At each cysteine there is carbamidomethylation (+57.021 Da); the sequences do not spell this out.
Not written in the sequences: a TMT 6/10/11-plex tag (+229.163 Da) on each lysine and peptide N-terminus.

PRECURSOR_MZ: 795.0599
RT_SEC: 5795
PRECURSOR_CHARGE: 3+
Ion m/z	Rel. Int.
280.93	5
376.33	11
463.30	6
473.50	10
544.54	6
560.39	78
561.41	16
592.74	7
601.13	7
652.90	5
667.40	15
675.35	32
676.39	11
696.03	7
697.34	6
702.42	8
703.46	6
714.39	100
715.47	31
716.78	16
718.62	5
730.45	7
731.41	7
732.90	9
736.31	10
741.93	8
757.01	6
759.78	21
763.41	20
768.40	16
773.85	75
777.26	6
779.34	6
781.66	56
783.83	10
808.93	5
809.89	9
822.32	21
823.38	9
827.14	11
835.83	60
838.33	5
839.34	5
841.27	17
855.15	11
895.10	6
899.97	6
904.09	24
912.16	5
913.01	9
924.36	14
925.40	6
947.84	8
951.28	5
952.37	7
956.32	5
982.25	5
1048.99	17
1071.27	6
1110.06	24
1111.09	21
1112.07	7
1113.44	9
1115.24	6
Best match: EANGLPIM[+15.9949]ESNCFDPSK - almost certain
Modified residues: oxidation on M8
Formula: C96[13C]8H165N23[15N]2O34S2
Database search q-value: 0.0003
Protein: NADH dehydrogenase [ubiquinone] 1 beta subcomplex subunit 11, mitochondrial (NDUFB11, Q9NX14)
Protein positions: 130-146
Organism: Homo sapiens
Neutral mass: 2382.158 Da
Stretches of unproven order: E1-L5, P6-I7, M8-C12
Identified fragments: 376.33: y1, 463.30: y2, 560.39: y3, 675.35: y4, 822.32: y5, 730.45: y10++, 835.83: y12++, 714.39: b5, 924.36: b7, 781.66: b12++, 855.15: b13++, 697.34: b5-NH3, 561.41: y3 isotope, 676.39: y4 isotope, 715.47: b5 isotope, 823.38: y5 isotope, 925.40: b7 isotope

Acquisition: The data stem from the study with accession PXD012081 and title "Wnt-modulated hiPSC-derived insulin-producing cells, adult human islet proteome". The sample was obtained from Homo sapiens. The study tests whether modulating Wnt signalling (WNT3A, WNT4, WNT5A, WNT5B, WNT5A plus WNT5B, or the tankyrase inhibitor G007-LK) helps hiPSC-derived stage 7 insulin-producing cells mature toward adult human islets. Cells from three hiPSC lines at stages S6, S7 day 7, S7 day 14 and Wnt-modulated S7 cells, together with pooled adult human islets, were compared by TMT 11-plex global proteomics. Each LC-MS run is one basic-pH fraction of a multiplexed pool, so each run holds all conditions. Experimental condition: run type: fraction series; material: hiPSC-derived pancreatic endocrine cells and adult pancreatic islets (mixed in TMT pool); extract: basic pH reversed-phase peptide fraction. enzyme=trypsin. The instrument in this experiment was Orbitrap Fusion; ions were fragmented by CID. Low-resolution MS/MS; allow 0.5 m/z on fragment masses.